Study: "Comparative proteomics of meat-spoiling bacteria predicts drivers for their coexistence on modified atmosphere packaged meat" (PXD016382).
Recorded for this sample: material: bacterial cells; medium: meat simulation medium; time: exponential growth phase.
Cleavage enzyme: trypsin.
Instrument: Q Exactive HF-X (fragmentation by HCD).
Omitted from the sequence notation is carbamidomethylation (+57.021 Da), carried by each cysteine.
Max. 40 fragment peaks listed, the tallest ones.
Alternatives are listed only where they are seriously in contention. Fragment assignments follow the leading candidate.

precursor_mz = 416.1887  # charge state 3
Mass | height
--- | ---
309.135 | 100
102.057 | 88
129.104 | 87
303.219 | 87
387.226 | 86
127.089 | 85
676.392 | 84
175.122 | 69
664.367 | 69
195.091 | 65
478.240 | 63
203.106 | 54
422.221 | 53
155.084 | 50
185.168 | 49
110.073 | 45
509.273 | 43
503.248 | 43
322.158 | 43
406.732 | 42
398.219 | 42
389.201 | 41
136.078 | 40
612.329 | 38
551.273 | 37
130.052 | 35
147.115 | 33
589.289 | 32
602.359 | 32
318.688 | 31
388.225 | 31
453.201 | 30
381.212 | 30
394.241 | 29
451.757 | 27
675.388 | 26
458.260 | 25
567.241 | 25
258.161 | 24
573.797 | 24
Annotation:
175.12,y1
322.16,y2
453.20,y3
567.24,y4
195.09,b2
309.14,b3
422.22,b4
258.16,y2-CH4SO
389.20,y3-CH4SO
503.25,y4-CH4SO
102.06,E immonium
110.07,H immonium
Match: GHNLEENMM[Oxidation]R [0.75]; else GHNLEENM[Oxidation]MR [0.20]
Positional isomers that this scan does not fully resolve.
Precursor neutral mass: 1245.544 Da